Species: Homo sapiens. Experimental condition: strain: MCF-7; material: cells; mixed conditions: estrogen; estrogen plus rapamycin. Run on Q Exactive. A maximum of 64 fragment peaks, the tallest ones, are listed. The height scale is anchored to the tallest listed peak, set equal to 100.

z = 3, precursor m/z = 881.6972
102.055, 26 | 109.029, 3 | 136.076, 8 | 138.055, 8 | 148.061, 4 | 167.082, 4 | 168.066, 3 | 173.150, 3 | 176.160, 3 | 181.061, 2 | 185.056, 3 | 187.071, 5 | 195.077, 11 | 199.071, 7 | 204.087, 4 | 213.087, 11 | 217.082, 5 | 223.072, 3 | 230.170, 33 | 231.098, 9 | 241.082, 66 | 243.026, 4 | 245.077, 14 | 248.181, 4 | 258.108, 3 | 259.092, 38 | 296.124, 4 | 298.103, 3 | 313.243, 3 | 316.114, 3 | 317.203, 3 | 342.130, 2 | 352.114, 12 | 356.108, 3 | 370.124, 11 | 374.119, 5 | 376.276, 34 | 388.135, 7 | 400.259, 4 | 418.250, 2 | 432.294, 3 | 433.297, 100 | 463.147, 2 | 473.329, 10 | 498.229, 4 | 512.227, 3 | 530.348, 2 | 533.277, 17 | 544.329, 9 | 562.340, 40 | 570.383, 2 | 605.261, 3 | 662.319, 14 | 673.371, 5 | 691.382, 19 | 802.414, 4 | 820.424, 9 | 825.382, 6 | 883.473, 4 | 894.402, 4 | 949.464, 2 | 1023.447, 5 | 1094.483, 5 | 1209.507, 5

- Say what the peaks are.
  y1 +K[TMT6plex] at 376.276; y2 +G at 433.297; y3 +E at 562.340; y4 +E at 691.382; y5 +E at 820.424; y6 +E at 949.464; b1 +[TMT6plex]-S at 317.203; b2 +T at 418.250; b3 +D at 533.277; b4 +E at 662.319; b5 +Y at 825.382; y3-H2O at 544.329; y4-H2O at 673.371; y5-H2O at 802.414; b6-H3PO4 at 894.402; b7-H3PO4 at 1023.447; b8-H3PO4 at 1094.483; b9-H3PO4 at 1209.507; internal AD at 187.071; internal TD-H2O at 199.071; internal TD at 217.082; internal EE-CO at 231.098; internal EE-H2O at 241.082; internal DE at 245.077; internal EE at 259.092; internal EAD-H2O at 298.103; internal EAD at 316.114; internal DEE-H2O at 356.108; internal EEE-H2O at 370.124; internal DEE at 374.119; internal EEE at 388.135; imm(E) at 102.055; imm(Y) at 136.076; cleaved tag at 230.170

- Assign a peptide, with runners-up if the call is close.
  [TMT6plex]-STDEYS[Phospho]EADEEEEEEEGK[TMT6plex] (confidence 0.99)

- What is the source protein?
  Remodeling and spacing factor 1 (RSF1, Q96T23), residues 1277 to 1294.

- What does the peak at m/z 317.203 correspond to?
  Peak at m/z 317.203, assigned b1: the first residue (S), charge 1+.

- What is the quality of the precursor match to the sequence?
  The computed m/z is 881.6968; the error is therefore +0.4 ppm.

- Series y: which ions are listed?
  y1, y2, y3, y4, y5 and y6.